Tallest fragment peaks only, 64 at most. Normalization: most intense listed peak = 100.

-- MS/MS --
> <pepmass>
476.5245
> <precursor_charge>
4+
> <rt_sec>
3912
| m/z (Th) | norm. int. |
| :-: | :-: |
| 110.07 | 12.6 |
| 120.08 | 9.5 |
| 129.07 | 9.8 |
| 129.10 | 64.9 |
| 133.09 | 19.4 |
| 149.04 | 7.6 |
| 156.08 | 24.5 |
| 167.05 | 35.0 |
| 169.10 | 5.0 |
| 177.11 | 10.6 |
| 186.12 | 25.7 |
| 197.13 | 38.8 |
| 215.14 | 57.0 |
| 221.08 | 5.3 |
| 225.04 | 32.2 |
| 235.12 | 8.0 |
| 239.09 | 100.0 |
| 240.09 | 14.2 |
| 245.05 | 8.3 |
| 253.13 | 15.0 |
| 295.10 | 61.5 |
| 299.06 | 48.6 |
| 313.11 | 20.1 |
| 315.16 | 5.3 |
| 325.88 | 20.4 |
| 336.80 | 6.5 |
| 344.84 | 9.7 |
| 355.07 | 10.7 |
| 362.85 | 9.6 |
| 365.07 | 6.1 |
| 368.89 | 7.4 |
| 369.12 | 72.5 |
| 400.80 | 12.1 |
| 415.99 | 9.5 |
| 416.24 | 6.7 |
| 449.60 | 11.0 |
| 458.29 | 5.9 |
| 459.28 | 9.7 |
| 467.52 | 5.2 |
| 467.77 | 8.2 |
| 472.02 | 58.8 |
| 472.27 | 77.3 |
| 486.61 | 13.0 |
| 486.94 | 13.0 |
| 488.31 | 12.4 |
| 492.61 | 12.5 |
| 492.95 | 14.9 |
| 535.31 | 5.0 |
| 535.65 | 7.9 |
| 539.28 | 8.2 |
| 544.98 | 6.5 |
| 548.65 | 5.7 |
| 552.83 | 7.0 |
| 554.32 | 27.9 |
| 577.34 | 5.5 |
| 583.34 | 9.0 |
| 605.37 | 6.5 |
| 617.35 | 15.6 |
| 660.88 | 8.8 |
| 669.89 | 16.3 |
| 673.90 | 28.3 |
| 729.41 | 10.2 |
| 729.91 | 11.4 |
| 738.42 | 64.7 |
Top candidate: EIGKELEELRARLLPH 99%
Precursor error: +0.1 ppm
Matched intensity: 42%
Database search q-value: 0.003
Taxon: Homo sapiens
Neutral mass: 1902.069 Da
Order not fixed by the main ion series: E1-I2, L9-L14
Annotated peaks:
- imm(H), 110.07
- y1, 156.08
- a2, 215.14
- y2-H2O, 235.12
- y2, 253.13
- internal GKE, 315.16
- y8+++, 325.88
- y9+++, 368.89
- y14++++, 415.99
- y14++++ isotope, 416.24
- y11+++, 449.60
- p-H2O++++, 472.02
- p-NH3++++, 472.27
- y8++, 488.31
- y12+++, 492.61
- y12+++ isotope, 492.95
- y13+++, 535.31
- y13+++ isotope, 535.65
- b5-H2O, 539.28
- y9++, 552.83
- y14+++, 554.32
- b15+++, 583.34
- y10++, 617.35
- y11++, 673.90
- y12-H2O++, 729.41
- y12-NH3++, 729.91
- y12++, 738.42

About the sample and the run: Sample origin: Homo sapiens. Sample details: material: tumor tissue; clinical group: clear cell renal cell carcinoma; extract: HLA class II peptides (Tü39 and L243 immunoprecipitation). No protease was used to prepare these peptides. Instrument: LTQ Orbitrap (fragmentation by HCD).